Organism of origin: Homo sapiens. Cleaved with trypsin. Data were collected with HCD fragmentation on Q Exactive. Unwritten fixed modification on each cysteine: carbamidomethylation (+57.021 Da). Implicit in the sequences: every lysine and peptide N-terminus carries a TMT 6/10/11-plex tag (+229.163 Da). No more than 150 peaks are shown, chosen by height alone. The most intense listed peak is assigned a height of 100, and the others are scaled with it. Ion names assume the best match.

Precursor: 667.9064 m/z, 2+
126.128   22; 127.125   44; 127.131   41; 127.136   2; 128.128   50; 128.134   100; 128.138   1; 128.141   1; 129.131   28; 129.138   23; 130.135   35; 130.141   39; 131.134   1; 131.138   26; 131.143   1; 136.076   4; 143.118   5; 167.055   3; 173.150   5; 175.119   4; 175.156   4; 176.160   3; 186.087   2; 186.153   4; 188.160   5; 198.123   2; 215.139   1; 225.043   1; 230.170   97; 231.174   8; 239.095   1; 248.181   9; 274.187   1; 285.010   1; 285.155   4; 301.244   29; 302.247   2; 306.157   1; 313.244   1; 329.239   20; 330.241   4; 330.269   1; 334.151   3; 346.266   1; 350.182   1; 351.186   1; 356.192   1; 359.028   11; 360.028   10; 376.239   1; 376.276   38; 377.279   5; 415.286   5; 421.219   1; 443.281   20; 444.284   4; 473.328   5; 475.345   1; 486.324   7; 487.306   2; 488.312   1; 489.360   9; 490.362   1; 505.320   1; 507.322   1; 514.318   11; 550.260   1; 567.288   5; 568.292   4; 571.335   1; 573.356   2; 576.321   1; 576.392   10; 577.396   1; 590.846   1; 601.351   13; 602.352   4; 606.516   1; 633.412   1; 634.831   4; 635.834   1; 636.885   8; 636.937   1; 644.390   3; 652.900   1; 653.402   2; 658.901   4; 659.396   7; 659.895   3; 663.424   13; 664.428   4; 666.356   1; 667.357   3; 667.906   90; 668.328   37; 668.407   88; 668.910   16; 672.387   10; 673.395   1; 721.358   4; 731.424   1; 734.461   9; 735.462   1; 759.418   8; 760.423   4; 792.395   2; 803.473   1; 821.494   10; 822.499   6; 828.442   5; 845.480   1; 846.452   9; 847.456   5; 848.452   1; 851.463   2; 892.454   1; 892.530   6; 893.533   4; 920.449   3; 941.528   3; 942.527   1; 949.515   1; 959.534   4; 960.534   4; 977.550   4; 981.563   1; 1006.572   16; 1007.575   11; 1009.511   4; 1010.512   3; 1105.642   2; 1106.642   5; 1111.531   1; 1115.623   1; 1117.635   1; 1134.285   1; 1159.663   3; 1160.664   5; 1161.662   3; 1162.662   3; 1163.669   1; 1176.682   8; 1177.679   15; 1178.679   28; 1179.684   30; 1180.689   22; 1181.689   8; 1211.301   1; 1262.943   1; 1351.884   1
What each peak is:
y1 376.276
y2 489.360
y3 576.392
y4 663.424
y5 734.461
y6 821.494
y7 892.530
y8 1006.572
b1 329.239
b2 443.281
b3 514.318
b4 601.351
b5 672.387
b6 759.418
b7 846.452
b8 959.534
b7-18 828.442
b8-18 941.528
a1 301.244
a2 415.286
a3 486.324
a4 573.356
a5 644.390
a6 731.424
precursor-18(2+) 658.901
precursor-17(2+) 659.396
precursor(2+) 667.906
int(NA) 186.087
whole tag 230.170
tag reporter 126.128
tag reporter 127.125
tag reporter 127.131
tag reporter 127.136
tag reporter 128.128
tag reporter 128.134
tag reporter 128.138
tag reporter 128.141
tag reporter 129.131
tag reporter 129.138
tag reporter 130.135
tag reporter 130.141
tag reporter 131.134
tag reporter 131.138
tag reporter 131.143
whole tag 13C 231.174
a1 13C 302.247
b1 13C 330.241
y1 13C 377.279
b2 13C 444.284
y2 13C 490.362
y3 13C 577.396
b4 13C 602.352
precursor-17(2+) 13C 659.895
y4 13C 664.428
precursor(2+) 13C 668.407
precursor(2+) 13C2 668.910
b5 13C 673.395
y5 13C 735.462
b6 13C 760.423
y6 13C 822.499
b7 13C 847.456
b7 13C2 848.452
y7 13C 893.533
b8-18 13C 942.527
b8 13C 960.534
y8 13C 1007.575
Interpretation: VNASASSLK (almost certain, 99%)
PTMs: only the fixed ones
Elemental formula: C52[13C]8H105N13[15N]2O18
Calculated mass: 1333.7971 Da
Bond coverage: 8 of 8
Protein: Fascin (FSCN1, Q16658)
Taxon: Homo sapiens
Precursor neutral mass: 1333.798 Da
Order not shown by the fragments: none